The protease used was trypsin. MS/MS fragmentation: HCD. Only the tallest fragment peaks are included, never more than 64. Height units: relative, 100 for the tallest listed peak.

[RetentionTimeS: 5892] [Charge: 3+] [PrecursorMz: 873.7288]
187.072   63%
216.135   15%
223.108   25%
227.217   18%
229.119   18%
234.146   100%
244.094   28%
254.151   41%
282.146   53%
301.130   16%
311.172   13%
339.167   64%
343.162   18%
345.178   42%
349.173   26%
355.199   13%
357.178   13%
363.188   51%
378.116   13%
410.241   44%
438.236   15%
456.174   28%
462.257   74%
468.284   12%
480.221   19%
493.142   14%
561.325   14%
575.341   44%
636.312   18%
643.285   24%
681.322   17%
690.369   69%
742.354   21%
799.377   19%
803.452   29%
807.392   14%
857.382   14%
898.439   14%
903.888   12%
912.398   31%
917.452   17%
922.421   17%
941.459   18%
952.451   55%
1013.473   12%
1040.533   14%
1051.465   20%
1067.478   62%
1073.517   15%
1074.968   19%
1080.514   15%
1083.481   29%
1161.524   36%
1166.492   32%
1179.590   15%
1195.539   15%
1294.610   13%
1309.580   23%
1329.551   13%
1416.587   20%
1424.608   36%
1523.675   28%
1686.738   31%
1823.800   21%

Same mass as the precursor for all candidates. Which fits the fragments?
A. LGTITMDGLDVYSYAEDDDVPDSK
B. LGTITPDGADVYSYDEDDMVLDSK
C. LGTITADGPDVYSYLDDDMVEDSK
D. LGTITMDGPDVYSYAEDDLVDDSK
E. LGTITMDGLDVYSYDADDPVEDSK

B, which is LGTITPDGADVYSYDEDDMVLDSK. For the b and y ions, the match counts are 2 for A, 12 for B, 7 for C, 2 for D and 2 for E.

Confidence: high, 99%
Peak labels: y2 = 234.146, y4 = 462.257, b3-H2O = 254.151, y10 = 1166.492, internal PDGAD = 456.174, internal DGA = 244.094, y3 = 349.173, y12 = 1416.587, y9 = 1051.465, b10 = 941.459, internal GADV = 343.162, y8 = 922.421, y2-H2O = 216.135, b11 = 1040.533, y5 = 561.325, y7 = 807.392, y11 = 1329.551, b5-H2O = 468.284